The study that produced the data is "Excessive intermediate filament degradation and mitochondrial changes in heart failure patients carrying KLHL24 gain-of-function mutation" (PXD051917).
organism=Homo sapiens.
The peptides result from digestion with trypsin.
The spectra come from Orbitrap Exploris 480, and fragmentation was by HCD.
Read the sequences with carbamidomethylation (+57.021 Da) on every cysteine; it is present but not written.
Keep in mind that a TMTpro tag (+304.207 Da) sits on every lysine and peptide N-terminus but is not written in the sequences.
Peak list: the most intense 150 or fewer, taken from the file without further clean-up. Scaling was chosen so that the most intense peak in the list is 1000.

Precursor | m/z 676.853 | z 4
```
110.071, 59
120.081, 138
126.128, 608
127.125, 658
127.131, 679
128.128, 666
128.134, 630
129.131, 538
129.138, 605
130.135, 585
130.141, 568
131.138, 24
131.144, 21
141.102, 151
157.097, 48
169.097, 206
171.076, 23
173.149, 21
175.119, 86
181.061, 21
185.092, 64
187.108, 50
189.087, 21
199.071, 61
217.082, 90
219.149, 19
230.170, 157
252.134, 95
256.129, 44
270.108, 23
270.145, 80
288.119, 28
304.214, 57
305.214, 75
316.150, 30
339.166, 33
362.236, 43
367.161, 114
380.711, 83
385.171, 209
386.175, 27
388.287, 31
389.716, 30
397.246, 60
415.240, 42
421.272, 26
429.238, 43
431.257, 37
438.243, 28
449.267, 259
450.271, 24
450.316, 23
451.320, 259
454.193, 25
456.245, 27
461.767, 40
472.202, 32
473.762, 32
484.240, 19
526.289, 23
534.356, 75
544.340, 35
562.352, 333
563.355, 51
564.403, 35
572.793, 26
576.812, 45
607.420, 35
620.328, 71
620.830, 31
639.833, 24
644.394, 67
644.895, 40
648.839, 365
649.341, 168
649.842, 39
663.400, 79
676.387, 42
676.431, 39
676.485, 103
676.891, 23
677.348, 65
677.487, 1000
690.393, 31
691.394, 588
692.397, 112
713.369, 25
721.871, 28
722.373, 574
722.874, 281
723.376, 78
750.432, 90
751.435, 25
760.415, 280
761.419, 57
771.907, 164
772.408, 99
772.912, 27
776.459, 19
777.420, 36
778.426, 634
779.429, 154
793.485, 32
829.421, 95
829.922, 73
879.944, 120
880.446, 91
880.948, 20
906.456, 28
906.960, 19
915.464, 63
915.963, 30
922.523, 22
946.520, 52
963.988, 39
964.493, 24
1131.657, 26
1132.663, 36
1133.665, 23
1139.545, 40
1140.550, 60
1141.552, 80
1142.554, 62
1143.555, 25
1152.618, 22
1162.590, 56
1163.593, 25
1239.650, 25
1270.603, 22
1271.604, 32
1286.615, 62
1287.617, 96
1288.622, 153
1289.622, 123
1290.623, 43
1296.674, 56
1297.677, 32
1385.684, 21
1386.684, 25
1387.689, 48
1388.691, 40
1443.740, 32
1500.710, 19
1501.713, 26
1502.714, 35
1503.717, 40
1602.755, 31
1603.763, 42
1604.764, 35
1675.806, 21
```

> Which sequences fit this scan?
GSLESPATDVFGSTEEGEKR - confident, 99%

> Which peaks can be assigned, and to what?
  127.131 reporter ion
  128.128 reporter ion
  127.125 reporter ion
  778.426 b5
  128.134 reporter ion
  126.128 reporter ion
  129.138 reporter ion
  691.394 b4
  130.135 reporter ion
  722.373 y10(2+)
  130.141 reporter ion
  129.131 reporter ion
  648.839 y9(2+)
  562.352 b3
  722.874 y10(2+)+i
  760.415 b5-H2O
  449.267 b2
  385.171 ESPA internal
  169.097 PA internal
  649.341 y9(2+)+i
  771.907 y11(2+)
  779.429 b5+i
  141.102 PA-CO internal
  120.081 imm(F)
  879.944 y13(2+)
  692.397 b4+i
  772.408 y11(2+)+i
  252.134 PAT-H2O internal
  829.421 y12(2+)
  880.446 y13(2+)+i
  217.082 ES internal
  750.432 a5
  175.119 y1
  270.145 PAT internal
  663.400 a4
  723.376 y10(2+)+2i
  534.356 a3
  305.214 cleaved tag
  829.922 y12(2+)+i
  620.328 y8(2+)
  185.092 SP internal
  915.464 y14(2+)
  199.071 ES-H2O internal
  397.246 y4(2+)
  761.419 b5-H2O+i
  304.214 y2(2+)
  1296.674 y9
  1162.590 b9
  946.520 b7
  563.355 b3+i
  157.097 SP-CO internal
  576.812 y7(2+)
  256.129 SPA internal
  362.236 b1
  461.767 y5(2+)
  963.988 y15(2+)
  649.842 y9(2+)+2i
  431.257 b2-H2O
  607.420 y2
  544.340 b3-H2O
  1297.677 y9+i
  1443.740 y10
  793.485 y4
  620.830 y8(2+)+i
  915.963 y14(2+)+i
  316.150 TDV internal
  906.456 y14-H2O(2+)
  288.119 ATD internal
  772.912 y11(2+)+2i
  386.175 ESPA internal+i
  421.272 a2
  1239.650 y8
  1163.593 b9+i
  751.435 a5+i
  713.369 y10-H2O(2+)
  450.271 b2+i
  131.138 reporter ion
  964.493 y15(2+)+i
  639.833 y9-H2O(2+)
  270.108 ATD-H2O internal
  526.289 y6(2+)
  171.076 ST-H2O internal
  922.523 y5
  1152.618 y7
  189.087 ST internal
  131.144 reporter ion
  880.948 y13(2+)+2i
  776.459 y4-NH3
  484.240 PATDV internal
  906.960 y14-H2O(2+)+i

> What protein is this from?
26S proteasome non-ATPase regulatory subunit 12 (PSMD12, O00232), residues 331 to 350.